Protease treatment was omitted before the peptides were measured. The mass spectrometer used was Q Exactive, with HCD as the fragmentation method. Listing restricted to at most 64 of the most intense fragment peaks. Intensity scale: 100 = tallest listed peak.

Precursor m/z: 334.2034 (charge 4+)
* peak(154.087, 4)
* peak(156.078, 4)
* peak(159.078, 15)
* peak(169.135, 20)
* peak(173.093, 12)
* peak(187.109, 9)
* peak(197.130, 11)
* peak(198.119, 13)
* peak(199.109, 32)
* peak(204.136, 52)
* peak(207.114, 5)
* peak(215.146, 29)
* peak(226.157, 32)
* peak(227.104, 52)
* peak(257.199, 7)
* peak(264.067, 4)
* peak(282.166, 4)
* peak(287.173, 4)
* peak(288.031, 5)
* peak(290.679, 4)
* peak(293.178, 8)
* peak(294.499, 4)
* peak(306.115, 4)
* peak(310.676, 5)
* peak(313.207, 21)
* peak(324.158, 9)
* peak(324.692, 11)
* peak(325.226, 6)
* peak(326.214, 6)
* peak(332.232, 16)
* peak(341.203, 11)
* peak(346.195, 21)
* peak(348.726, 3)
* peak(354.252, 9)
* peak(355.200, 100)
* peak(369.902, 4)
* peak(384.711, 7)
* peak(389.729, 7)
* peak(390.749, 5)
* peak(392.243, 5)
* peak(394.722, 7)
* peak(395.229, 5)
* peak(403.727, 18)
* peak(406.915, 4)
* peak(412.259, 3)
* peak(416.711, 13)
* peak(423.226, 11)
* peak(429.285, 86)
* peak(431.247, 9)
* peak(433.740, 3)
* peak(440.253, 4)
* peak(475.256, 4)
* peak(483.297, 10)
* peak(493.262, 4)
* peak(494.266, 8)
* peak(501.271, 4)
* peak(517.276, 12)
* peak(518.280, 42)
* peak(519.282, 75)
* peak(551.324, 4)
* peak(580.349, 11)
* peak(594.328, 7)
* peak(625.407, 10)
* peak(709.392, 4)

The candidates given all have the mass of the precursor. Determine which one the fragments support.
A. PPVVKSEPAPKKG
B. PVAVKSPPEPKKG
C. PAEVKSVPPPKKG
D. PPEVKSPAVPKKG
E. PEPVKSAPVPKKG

E, i.e. PEPVKSAPVPKKG.

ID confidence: firm, 99%
Fragment matches: 159.078: int. SA, 169.135: int. PV-CO, 187.109: y2-NH3, 197.130: int. PV, 199.109: a2, 204.136: y2, 215.146: y4^2, 226.157: int. PK, 227.104: b2, 257.199: int. KK, 287.173: int. KSA, 310.676: b6-H2O^2, 313.207: y6^2, 324.158: b3, 325.226: int. PVK, 332.232: y3, 346.195: b7-H2O^2, 348.726: y7^2, 354.252: int. PKK, 355.200: b7^2, 369.902: y11^3, 392.243: y8^2, 394.722: b8-H2O^2, 395.229: a4, 403.727: b8^2, 412.259: y4-NH3, 423.226: b4, 429.285: y4, 483.297: int. PVKSA, 551.324: b5, 580.349: int. PVKSAP, 625.407: y6, 709.392: b7